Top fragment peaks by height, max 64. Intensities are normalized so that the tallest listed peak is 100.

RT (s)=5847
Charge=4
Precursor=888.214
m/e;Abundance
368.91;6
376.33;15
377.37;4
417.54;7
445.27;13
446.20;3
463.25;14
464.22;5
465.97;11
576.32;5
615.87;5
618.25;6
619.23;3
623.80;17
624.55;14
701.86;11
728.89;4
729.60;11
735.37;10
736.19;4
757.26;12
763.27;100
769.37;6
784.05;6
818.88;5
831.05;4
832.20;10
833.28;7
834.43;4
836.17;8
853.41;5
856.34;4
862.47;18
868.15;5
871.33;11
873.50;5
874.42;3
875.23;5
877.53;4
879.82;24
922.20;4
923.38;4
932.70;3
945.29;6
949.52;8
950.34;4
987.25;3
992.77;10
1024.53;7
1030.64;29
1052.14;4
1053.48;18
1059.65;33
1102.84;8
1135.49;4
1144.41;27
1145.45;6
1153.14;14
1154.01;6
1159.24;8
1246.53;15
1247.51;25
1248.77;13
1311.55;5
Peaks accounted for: 376.33 y1 | 463.25 y2 | 576.32 y3 | 949.52 y6 | 1246.53 y9 | 623.80 y9²⁺ | 445.27 b2 | 465.97 b7²⁺ | 987.25 b17²⁺ | 377.37 y1 M+1 | 446.20 b2 M+1 | 464.22 y2 M+1 | 950.34 y6 M+1
Candidate sequences:
1) (tmt)-SQPPPPPPPPPPTQEAQETTPSLDEELSK(tmt) [good, 90%]
Monoisotopic mass: 3548.8292 Da; Bond coverage: 8 of 28; From protein: Drebrin (Dbn1, Q9QXS6); Position in protein: 410-438; Organism: Mus musculus; Termini: one end was not made by the enzyme; Order not fixed by the main ion series: S1-Q2, P8-Q17, E18-T20, P21-L23, D24-E26

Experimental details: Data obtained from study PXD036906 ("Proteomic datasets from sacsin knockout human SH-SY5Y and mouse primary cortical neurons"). The sample analysed here came from Mus musculus. Digestion protease: trypsin. Fragmentation: CID. The fragment scans are low resolution (about ±0.5 m/z).